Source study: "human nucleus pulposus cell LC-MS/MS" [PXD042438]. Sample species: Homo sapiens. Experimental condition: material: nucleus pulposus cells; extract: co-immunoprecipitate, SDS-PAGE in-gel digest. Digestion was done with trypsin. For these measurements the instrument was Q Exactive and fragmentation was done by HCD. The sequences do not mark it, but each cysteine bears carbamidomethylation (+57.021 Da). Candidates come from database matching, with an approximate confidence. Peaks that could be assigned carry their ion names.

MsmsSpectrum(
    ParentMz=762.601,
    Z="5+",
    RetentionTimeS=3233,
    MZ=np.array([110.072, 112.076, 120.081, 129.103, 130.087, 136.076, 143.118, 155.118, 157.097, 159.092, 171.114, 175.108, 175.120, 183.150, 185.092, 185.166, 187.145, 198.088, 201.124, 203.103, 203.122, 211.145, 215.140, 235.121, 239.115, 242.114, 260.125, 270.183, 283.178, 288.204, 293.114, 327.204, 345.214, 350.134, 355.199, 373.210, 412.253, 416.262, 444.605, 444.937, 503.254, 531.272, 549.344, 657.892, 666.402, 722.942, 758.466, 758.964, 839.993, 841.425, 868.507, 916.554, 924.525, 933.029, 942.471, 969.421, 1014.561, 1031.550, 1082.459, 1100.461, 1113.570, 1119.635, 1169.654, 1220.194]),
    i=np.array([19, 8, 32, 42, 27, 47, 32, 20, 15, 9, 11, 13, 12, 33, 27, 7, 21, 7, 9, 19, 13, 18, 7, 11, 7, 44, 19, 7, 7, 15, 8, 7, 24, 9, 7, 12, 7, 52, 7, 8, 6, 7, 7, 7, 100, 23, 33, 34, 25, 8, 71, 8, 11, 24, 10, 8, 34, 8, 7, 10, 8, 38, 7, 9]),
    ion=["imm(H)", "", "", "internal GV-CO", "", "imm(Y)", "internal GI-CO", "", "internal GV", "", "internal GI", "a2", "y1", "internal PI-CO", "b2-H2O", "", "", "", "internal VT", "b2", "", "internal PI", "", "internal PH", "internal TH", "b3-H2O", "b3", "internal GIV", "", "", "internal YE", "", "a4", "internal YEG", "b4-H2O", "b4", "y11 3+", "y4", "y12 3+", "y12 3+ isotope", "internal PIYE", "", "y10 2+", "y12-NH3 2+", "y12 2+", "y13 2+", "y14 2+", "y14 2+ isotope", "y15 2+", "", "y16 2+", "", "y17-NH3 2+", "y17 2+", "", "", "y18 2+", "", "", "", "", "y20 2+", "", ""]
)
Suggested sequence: TTGIVMDSGDGVTHTVPIYEGYALPHAILRLDLAGR
ID confidence: 90%
Lower-ranked matches: -
Theoretical neutral mass: 3807.9618 Da
Bonds covered: 15 of 35
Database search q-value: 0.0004
Observed mass: 3807.969 Da
Residues the ladder does not order: V5-V16, P17-I18, A27-D32, L33-G35